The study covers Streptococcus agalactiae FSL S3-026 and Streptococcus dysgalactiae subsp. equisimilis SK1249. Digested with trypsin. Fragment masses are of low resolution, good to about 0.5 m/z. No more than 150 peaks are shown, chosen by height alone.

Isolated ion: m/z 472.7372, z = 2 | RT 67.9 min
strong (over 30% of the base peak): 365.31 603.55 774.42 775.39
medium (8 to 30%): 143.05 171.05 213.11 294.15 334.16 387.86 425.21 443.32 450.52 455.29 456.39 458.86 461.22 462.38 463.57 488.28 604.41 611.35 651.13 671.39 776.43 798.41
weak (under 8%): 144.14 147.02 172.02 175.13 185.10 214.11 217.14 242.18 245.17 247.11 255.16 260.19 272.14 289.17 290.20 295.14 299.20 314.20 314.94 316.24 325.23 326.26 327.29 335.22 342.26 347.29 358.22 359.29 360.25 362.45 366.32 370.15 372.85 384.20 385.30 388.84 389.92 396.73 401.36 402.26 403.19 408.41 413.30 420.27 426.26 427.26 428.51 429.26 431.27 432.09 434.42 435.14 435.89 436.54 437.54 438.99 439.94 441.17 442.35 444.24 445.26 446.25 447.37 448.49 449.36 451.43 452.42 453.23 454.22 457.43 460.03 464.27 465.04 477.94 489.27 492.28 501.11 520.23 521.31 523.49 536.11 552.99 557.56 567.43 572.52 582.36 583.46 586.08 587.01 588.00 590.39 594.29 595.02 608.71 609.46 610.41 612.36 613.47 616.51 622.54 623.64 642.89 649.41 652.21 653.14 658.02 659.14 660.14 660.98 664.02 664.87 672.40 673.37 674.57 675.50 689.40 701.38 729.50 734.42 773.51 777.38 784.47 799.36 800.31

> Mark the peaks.
143.05 -> a2, 171.05 -> b2, 294.15 -> y2, 334.16 -> b3, 387.86 -> y5++, 425.21 -> y3, 426.26 -> y3 13C, 520.23 -> b4, 521.31 -> b4 13C, 594.29 -> y4-NH3, 611.35 -> y4, 612.36 -> y4 13C, 651.13 -> b5, 652.21 -> b5 13C, 774.42 -> y5, 775.39 -> y5 13C, 798.41 -> b6, 799.36 -> b6 13C

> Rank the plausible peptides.
GLYWMFK, 99%

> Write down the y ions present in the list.
y2, y3, y4 and y5.

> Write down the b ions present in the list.
b2, b3, b4, b5 and b6.

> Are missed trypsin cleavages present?
None present.